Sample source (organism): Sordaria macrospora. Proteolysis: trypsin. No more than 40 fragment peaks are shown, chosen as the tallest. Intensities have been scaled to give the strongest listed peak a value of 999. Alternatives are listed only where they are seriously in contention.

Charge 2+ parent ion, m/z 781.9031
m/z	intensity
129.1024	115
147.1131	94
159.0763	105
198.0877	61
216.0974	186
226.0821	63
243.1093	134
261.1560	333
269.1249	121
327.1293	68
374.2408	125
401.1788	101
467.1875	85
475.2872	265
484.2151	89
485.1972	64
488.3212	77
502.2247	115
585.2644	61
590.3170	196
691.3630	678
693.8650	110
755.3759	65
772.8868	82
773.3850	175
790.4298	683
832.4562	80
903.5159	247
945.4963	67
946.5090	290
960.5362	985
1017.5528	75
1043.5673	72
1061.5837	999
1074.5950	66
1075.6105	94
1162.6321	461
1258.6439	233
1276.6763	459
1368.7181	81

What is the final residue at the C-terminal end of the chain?
Residue: lysine (K).

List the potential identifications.
1. ASQNTTGLVTDTLNK [very high, 99%]

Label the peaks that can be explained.
147.1131: y1+, 261.1560: y2+, 374.2408: y3+, 475.2872: y4+, 590.3170: y5+, 691.3630: y6+, 790.4298: y7+, 903.5159: y8+, 960.5362: y9+, 1061.5837: y10+, 1162.6321: y11+, 1276.6763: y12+, 159.0763: b2+, 401.1788: b4+, 502.2247: b5+, 773.3850: b8+, 129.1024: y1-H2O+, 1043.5673: y10-H2O+, 693.8650: y13-H2O++, 269.1249: b3-H2O+, 484.2151: b5-H2O+, 485.1972: b5-NH3+, 585.2644: b6-H2O+, 755.3759: b8-H2O+, 198.0877: SQ-H2O internal, 216.0974: SQ internal, 243.1093: QN internal

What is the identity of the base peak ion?
For m/z 1061.5837, the assignment is y10+: the last 10 residues (TGLVTDTLNK), charge 1+.

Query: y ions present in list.
y1, y2, y3, y4, y5, y6, y7, y8, y9, y10, y11 and y12.

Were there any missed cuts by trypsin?
No.